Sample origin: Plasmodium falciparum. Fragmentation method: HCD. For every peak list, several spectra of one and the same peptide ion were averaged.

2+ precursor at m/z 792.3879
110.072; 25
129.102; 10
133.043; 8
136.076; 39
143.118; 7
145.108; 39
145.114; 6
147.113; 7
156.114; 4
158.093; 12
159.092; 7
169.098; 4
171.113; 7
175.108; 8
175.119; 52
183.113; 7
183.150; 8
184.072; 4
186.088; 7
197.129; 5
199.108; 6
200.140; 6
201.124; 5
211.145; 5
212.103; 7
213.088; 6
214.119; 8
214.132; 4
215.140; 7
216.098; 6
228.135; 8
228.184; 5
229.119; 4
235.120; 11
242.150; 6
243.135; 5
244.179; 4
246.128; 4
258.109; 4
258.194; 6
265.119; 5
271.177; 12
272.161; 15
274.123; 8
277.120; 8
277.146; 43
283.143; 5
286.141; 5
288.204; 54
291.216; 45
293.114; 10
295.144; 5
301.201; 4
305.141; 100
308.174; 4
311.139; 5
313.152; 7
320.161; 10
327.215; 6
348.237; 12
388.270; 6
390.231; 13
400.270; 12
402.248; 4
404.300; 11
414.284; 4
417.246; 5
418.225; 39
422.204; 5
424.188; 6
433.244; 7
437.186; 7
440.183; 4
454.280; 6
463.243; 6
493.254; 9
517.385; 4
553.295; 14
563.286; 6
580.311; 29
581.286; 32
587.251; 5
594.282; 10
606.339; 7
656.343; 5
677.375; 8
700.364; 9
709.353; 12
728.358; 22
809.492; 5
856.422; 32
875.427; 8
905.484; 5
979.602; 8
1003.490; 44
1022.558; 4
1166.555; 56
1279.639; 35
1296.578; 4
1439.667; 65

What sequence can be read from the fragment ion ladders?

Since the precursor at m/z 792.3879 has charge 2+, its neutral mass is 1582.761 Da.

y-ion ladder, read starting at the C-terminus, from H2O plus a proton (19.018):
y1 175.119: +156.101 = R
y2 288.204: +113.085 = L/I
y3 417.246: +129.042 = E
y4 580.311: +163.065 = Y
y5 709.353: +129.042 = E
y6 856.422: +147.069 = F
y7 1003.490: +147.068 = F
y8 1166.555: +163.065 = Y
y9 1279.639: +113.084 = L/I
MH+ minus the last y ion: 304.13 = possibly C + G, after taking off the terminal +144.10 (order not shown)

b-ion ladder, read starting at the N-terminus, from a single proton (1.007):
b? 305.141: +304.134 = possibly C + G, after taking off the terminal +144.10 (order not shown)
b? 418.225: +113.084 = L/I
b? 581.286: +163.061 = Y
b? 728.358: +147.072 = F
b? 875.427: +147.069 = F
b? 1296.578: +421.151 = residues left unassigned
Gap between the last b ion and the whole peptide (MH+, less water): 269.18 = possibly L/I + R (order not shown)

That gives [304.134]LYFFEYELR; these steps do not settle the rest. I and L are not distinguished.

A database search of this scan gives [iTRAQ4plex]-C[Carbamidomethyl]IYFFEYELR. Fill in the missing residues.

Gap 304.134 -> [iTRAQ4plex]-C[Carbamidomethyl] (304.133)
Whole peptide: calculated 1582.761 Da, measured 1582.761.

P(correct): 0.99
Peak labels:
y1 175.12
y2 288.20
y3 417.25
y4 580.31
y5 709.35
y6 856.42
y7 1003.49
y8 1166.56
y9 1279.64
b1 305.14
b2 418.23
b3 581.29
b4 728.36
b5 875.43
b8 1296.58
y1-17 158.09
y2-17 271.18
a1 277.15
a2 390.23
a3 553.30
a4 700.36
EL-28 internal 215.14
EL internal 243.14
EY-28 internal 265.12
FE internal 277.12
YF-28 internal 283.14
EY internal 293.11
FF internal 295.14
YF internal 311.14
FFE internal 424.19
FEY internal 440.18
YFFE internal 587.25
imm C(cam) 133.04
imm Y 136.08
intact tag 145.11